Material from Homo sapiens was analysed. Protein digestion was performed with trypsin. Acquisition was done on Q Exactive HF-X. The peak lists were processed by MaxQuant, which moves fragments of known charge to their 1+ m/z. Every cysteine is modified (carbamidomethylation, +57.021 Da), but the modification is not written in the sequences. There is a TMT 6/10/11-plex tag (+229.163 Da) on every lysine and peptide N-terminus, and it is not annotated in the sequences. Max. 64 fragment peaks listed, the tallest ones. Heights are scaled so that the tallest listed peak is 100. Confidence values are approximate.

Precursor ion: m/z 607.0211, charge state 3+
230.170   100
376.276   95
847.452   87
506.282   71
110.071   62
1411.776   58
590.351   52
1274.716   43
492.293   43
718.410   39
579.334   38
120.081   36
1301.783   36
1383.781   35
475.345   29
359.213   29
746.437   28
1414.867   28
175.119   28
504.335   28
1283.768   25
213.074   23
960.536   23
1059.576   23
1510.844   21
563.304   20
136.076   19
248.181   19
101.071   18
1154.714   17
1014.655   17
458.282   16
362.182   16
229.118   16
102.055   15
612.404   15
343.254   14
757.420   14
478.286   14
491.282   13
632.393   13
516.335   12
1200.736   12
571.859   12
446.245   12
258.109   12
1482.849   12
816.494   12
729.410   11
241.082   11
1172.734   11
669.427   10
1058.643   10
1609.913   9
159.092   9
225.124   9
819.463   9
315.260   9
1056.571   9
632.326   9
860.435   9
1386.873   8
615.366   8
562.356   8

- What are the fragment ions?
  - 376.276: y1 +K
- 504.335: y2 +Q
- 632.393: y3 +Q
- 746.437: y4 +N
- 491.282: b3 +FGG
- 590.351: b4 +V
- 718.410: b5 +Q
- 847.452: b6 +E
- 960.536: b7 +L
- 729.410: y4-NH3
- 562.356: a4
- 819.463: a6
- 101.071: imm(Q)
- 102.055: imm(E)
- 120.081: imm(F)
- 230.170: whole tag

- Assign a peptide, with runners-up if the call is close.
  FGGVQELLNQQK
Conf.: high, 99%

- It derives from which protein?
  ADP-ribose glycohydrolase OARD1 (OARD1, Q9Y530), residues 52 to 63.

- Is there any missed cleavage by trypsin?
  No site was missed.